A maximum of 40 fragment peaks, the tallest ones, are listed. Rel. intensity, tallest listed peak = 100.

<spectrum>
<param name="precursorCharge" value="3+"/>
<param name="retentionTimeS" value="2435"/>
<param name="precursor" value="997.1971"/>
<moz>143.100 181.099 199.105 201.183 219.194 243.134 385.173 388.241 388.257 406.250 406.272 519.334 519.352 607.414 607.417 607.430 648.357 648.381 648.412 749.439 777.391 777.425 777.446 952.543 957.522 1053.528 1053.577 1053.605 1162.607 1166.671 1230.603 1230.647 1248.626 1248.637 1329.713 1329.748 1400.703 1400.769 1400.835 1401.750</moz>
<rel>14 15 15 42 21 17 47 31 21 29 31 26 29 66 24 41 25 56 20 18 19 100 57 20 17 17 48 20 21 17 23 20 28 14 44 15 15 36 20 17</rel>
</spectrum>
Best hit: (itraq8)-TLEEPTADSIEVAYITTEDK(itraq8)R
Probability: 99%
Other candidates: none
Elemental formula: C116[13C]14H213N31[15N]2O46
Calculated monoisotopic mass: 2988.5753 Da
Share of listed intensity explained: 51%
Cleavages seen: 11 of 20
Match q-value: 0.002
Protein: Proteasome subunit alpha (psmA, A0A097QTA1)
Measured neutral mass: 2988.569 Da
Interpreted peaks:
- 607.42: y2
- 952.54: y5
- 1053.58: y6
- 1166.67: y7
- 1329.75: y8
- 1400.77: y9
- 406.25: b1
- 519.35: b2
- 648.38: b3
- 777.43: b4
- 1248.63: b9
- 1162.61: y18-H2O(2+)
- 957.52: b6-H2O
- 1230.60: b9-H2O
- 749.44: a4
- 181.10: internal PT-H2O
- 199.11: internal PT
- 243.13: internal LE
- 385.17: internal PTAD
- 1401.75: y9+i

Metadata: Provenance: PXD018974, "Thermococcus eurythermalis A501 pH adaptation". Organism(s): Thermococcus eurythermalis. Conditions of this sample: strain: A501; material: cells; medium: Thermococcales rich medium; time: mid-exponential phase; mixed conditions: pH 4, pH 7 (control), pH 9; genome: CP008887-CP008888. Protease for the digest: trypsin. Measured on TripleTOF 5600.